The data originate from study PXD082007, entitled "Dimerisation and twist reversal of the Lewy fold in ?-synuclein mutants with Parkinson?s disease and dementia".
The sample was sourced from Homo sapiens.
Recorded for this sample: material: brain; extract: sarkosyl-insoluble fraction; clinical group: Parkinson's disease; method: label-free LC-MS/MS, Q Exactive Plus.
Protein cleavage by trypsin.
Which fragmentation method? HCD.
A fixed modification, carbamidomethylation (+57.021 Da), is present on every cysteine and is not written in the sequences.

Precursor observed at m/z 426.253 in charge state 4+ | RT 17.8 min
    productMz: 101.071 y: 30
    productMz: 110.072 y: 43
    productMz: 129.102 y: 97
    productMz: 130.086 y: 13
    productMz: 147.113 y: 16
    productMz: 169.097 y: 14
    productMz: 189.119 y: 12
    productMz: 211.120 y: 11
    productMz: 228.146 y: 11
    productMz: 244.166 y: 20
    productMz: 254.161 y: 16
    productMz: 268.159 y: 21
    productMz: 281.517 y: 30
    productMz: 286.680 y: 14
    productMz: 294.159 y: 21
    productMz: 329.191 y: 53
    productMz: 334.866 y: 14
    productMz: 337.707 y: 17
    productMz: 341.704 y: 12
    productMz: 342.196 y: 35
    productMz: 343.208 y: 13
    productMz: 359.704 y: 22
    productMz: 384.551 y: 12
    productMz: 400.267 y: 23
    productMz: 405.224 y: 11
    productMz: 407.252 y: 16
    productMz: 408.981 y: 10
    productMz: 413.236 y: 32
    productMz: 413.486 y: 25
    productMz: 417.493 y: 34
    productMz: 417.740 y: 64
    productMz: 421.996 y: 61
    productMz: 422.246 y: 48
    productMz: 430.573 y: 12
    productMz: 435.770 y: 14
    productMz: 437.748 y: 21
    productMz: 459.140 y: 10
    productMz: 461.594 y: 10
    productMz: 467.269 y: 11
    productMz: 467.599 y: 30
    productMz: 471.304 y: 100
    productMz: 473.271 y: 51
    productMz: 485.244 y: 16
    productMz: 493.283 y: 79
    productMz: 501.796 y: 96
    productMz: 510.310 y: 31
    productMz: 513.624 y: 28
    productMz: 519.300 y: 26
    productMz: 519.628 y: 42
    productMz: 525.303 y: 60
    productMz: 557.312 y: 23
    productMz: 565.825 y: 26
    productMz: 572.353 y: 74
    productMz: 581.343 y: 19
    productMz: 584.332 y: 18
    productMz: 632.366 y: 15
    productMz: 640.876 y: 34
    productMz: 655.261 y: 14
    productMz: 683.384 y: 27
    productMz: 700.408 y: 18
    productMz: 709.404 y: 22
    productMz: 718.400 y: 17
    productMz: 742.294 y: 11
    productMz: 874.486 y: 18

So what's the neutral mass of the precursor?
Subtract 1.00728 from the m/z and multiply the result by 4: 1700.983 Da.

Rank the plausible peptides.
1. KGVHLRPVN[Deamidated]QTARPK (confidence 90%)

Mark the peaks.
101.071 Q immonium; 110.072 H immonium; 129.102 y1-H2O; 130.086 y1-NH3; 147.113 y1; 169.097 b2-NH3; 228.146 internal AR; 244.166 y2; 254.161 internal RP; 286.680 y5^2; 329.191 internal TAR; 334.866 b9^3; 337.707 b6-NH3^2; 341.704 y6-H2O^2; 342.196 y6-NH3^2; 400.267 y3; 405.224 b4-NH3; 407.252 internal HLR; 421.996 precursor-NH3^4; 422.246 b4; 435.770 b8-NH3^2; 471.304 y4; 473.271 y12^3; 493.283 b9-NH3^2; 501.796 b9^2; 519.300 b14^3; 525.303 y14^3; 557.312 b10-NH3^2; 565.825 b10^2; 572.353 y5; 584.332 y10^2; 632.366 y11-NH3^2; 640.876 y11^2; 683.384 y6-NH3; 700.408 y6; 709.404 y12^2

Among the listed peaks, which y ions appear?
y1, y2, y3, y4, y5, y6, y10, y11, y12 and y14.

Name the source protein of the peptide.
Shootin-1 (SHTN1, A0MZ66), residues 419 to 433.

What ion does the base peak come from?
m/z 471.304 is identified as y4, representing the last 4 residues (ARPK), charge 1+.

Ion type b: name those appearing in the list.
b4, b9, b10 and b14.